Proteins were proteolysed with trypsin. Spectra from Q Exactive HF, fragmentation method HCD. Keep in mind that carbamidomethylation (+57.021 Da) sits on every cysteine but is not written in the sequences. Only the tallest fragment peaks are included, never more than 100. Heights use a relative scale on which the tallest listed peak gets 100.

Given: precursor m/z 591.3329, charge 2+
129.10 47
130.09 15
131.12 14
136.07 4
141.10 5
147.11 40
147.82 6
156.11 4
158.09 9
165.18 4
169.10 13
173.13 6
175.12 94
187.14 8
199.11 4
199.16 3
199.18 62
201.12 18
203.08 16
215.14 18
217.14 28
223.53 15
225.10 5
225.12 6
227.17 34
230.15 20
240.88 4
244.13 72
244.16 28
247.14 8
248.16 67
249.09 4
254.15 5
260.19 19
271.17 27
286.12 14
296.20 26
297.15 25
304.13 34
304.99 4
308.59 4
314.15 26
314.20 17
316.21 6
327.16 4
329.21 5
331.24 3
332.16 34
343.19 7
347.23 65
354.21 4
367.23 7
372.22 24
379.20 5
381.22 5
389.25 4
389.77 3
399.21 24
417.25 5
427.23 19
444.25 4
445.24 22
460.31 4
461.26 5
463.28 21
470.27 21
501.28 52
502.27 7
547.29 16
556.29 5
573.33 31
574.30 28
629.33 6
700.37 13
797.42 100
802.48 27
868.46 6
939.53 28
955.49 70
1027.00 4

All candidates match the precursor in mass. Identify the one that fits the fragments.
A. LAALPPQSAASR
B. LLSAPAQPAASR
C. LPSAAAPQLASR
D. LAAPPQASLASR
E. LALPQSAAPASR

B (LLSAPAQPAASR).

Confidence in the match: confident, 99%
Ions assigned:
  175.12 y1+
  501.28 y5+
  629.33 y6+
  700.37 y7+
  797.42 y8+
  399.21 y8++
  868.46 y9+
  955.49 y10+
  227.17 b2+
  314.20 b3+
  158.09 y1-NH3+
  296.20 b3-H2O+
  367.23 b4-H2O+
  199.18 a2+
  297.15 int(PAQ)
  327.16 int(SAPA)